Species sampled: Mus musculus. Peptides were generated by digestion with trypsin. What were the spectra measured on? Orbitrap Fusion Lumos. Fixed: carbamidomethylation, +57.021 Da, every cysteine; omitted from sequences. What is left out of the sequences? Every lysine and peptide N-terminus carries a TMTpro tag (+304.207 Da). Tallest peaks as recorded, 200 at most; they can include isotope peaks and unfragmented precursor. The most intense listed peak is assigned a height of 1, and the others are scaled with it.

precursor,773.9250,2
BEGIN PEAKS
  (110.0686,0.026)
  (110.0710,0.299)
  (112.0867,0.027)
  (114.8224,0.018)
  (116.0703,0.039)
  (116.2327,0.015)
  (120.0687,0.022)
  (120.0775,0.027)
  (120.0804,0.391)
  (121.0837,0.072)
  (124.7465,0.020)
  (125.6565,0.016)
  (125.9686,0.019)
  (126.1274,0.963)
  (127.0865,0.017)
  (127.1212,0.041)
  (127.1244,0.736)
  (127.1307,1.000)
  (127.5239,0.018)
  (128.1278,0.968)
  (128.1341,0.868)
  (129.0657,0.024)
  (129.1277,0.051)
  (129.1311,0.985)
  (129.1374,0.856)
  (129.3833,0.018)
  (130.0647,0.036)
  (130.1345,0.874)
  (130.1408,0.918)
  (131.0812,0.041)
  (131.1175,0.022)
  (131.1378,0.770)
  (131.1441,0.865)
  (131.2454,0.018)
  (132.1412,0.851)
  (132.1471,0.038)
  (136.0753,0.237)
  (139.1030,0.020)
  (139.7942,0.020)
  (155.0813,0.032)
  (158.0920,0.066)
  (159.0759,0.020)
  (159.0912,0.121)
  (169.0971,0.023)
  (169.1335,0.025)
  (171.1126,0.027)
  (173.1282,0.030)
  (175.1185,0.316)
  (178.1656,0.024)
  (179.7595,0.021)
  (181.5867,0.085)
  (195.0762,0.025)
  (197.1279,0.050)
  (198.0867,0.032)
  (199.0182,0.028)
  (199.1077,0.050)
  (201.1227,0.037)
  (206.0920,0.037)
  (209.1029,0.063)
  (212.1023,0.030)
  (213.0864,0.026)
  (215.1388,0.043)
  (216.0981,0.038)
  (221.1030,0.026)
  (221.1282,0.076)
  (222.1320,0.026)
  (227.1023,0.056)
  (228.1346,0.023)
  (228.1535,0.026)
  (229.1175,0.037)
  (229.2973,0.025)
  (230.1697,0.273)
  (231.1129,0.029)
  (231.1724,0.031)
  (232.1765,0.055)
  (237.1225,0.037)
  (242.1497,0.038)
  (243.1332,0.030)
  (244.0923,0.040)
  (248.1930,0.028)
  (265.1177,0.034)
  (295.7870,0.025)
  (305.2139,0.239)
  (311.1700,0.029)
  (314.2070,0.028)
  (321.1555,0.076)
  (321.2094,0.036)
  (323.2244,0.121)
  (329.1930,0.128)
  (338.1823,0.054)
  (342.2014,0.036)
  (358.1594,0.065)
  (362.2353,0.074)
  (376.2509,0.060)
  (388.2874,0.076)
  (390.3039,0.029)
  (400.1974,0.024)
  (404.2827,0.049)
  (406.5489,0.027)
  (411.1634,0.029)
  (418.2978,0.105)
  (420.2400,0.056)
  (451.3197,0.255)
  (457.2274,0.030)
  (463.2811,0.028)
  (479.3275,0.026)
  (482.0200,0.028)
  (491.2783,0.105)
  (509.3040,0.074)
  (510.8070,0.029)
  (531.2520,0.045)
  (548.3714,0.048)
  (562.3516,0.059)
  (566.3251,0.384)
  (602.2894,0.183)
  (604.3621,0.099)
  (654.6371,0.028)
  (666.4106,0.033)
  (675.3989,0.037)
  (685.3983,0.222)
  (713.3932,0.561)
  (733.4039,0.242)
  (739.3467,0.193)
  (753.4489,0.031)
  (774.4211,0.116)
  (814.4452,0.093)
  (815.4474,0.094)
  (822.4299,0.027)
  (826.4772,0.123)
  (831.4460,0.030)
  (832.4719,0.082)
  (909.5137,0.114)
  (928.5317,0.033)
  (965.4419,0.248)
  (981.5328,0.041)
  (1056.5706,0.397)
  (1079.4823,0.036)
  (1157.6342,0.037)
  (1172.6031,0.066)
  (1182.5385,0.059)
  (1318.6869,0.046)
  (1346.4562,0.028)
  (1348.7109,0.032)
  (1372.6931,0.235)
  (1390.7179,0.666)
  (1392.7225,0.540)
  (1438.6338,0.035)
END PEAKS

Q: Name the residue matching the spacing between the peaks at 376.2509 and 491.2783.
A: The gap is 115.0274, which matches aspartate (D), residue mass 115.0269.

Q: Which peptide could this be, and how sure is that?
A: ADLEVLTYYR 99%

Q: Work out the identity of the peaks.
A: 127.1307 [tag reporter] | 129.1311 [tag reporter] | 128.1278 [tag reporter] | 126.1274 [tag reporter] | 130.1408 [tag reporter] | 130.1345 [tag reporter] | 128.1341 [tag reporter] | 131.1441 [tag reporter] | 129.1374 [tag reporter] | 132.1412 [tag reporter] | 131.1378 [tag reporter] | 127.1244 [tag reporter] | 1056.5706 [y8] | 175.1185 [y1] | 733.4039 [b4] | 305.2139 [tag ion] | 136.0753 [Y immonium] | 602.2894 [y4] | 491.2783 [b2] | 604.3621 [b3] | 815.4474 [y6+i] | 814.4452 [y6] | 832.4719 [b5] | 321.1555 [y2-NH3] | 158.0920 [y1-NH3] | 358.1594 [internal DLE] | 376.2509 [b1] | 338.1823 [y2] | 129.1277 [tag reporter] | 127.1212 [tag reporter] | 132.1471 [tag reporter] | 342.2014 [internal LEV] | 457.2274 [internal DLEV] | 314.2070 [internal VLT] | 463.2811 [a2] | 112.0867 [R-NH3 immonium]

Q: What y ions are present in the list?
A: y1, y2, y4, y6 and y8.